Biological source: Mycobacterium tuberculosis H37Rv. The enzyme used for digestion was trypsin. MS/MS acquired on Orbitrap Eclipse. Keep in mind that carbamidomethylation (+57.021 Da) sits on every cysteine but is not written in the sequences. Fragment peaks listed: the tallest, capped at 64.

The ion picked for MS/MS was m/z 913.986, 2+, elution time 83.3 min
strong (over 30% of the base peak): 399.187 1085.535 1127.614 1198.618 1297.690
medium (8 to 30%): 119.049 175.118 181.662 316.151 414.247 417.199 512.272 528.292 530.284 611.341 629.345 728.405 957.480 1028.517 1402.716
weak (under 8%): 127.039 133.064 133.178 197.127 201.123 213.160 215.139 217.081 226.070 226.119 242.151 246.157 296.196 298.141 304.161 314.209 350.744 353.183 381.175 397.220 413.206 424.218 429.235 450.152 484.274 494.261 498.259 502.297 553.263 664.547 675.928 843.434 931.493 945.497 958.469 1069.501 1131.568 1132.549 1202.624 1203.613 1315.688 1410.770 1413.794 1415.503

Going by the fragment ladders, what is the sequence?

The neutral mass is 1825.957 Da for the 2+ precursor at m/z 913.986.

y ladder, read from the C-terminal end, beginning with water plus a proton (19.018):
y1 175.118: +156.100 = R
y2 246.157: +71.039 = A
y4 414.247: +168.090 = a gap consistent with A + P
y5 528.292: +114.045 = N
y7 728.405: +200.113 = a gap consistent with L/I + S, or T + V
y8 843.434: +115.029 = D
y9 957.480: +114.046 = N
y10 1028.517: +71.037 = A
y11 1085.535: +57.018 = G
y13 1297.690: +212.155 = a gap consistent with L/I + V
y14 1410.770: +113.080 = L/I
From the final y ion to the whole peptide (MH+): 416.19 = a gap, not read here

b series, reading in from the N-terminus, initial value a proton (1.007):
b2 217.081: +216.074 = a gap consistent with D + T, or E + S
b3 316.151: +99.070 = V
b4 417.199: +101.048 = T
b5 530.284: +113.085 = L/I
b6 629.345: +99.061 = V

Given the precursor mass, the b ion at 629.345 and the y ion at 1085.535 break bonds that are 113.09 apart: L/I

These steps get as far as [gap 216.074]VTLVLGAND[gap 200.113]N[gap 168.090]AR, leaving the gaps open. I and L are not distinguished.

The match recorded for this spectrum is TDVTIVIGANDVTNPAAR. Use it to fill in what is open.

216.074: TD, 216.075 by calculation
200.113: VT, 200.116 by calculation
168.090: PA, 168.090 by calculation
Calculated mass 1825.953 Da; observed 1825.957 Da.

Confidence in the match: very strong
Assignments: 175.118 is y(1); 201.123 is VT internal; 213.160 is IV internal; 215.139 is TI internal; 217.081 is b(2); 242.151 is IGA internal; 246.157 is y(2); 296.196 is VTI-H2O internal; 298.141 is b(3)-H2O; 314.209 is VTI internal; 316.151 is b(3); 397.220 is y(4)-NH3; 399.187 is b(4)-H2O; 414.247 is y(4); 417.199 is b(4); 429.235 is DVTI internal; 512.272 is b(5)-H2O; 528.292 is y(5); 530.284 is b(5); 611.341 is b(6)-H2O; 629.345 is b(6); 728.405 is y(7); 843.434 is y(8); 957.480 is y(9); 1028.517 is y(10); 1085.535 is y(11); 1297.690 is y(13); 1410.770 is y(14)